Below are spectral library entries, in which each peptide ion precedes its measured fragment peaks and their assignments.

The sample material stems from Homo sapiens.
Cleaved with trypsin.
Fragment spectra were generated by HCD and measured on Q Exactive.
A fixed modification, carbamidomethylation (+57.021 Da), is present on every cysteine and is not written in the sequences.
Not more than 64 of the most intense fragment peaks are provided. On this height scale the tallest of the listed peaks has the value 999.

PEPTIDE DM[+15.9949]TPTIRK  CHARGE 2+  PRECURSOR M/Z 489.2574
110.07, 125; 115.09, 36; 120.08, 38; 129.10, 463 "y1-H2O"; 130.09, 75 "y1-NH3"; 136.08, 40;
147.11, 111 "y1"; 157.08, 80; 158.09, 42; 171.08, 103; 173.13, 20; 175.12, 260;
182.04, 424; 183.05, 41; 199.07, 111 "b2-CH4SO"; 204.08, 40; 207.90, 50; 232.07, 19;
235.12, 19; 240.13, 76; 244.17, 68; 246.04, 92; 246.16, 45; 254.11, 39;
263.07, 423 "b2"; 272.12, 38; 276.17, 150; 282.11, 19; 286.15, 43; 300.12, 108 "b3-CH4SO";
303.11, 32; 303.18, 130; 303.21, 60 "y2"; 303.88, 32; 307.70, 92 "y5++"; 327.70, 79;
346.11, 37 "b3-H2O"; 349.22, 222 "y6-H2O++"; 358.23, 36 "y6++"; 364.12, 73 "b3"; 390.74, 20; 448.25, 59;
457.26, 91 "prec-CH4SO++"; 460.23, 35; 468.29, 38 "PTIR internal"; 472.22, 34; 480.25, 59 "prec-H2O++"; 486.30, 189;
487.26, 77; 491.24, 136; 517.35, 76 "y4"; 587.35, 50; 596.39, 38 "y5-H2O"; 597.37, 41 "y5-NH3";
606.26, 60; 614.40, 999 "y5"; 671.42, 87; 672.33, 36; 697.43, 37 "y6-H2O"; 715.44, 449 "y6";
719.35, 175; 792.40, 21; 831.39, 19; 848.39, 193
Certainty: 0.99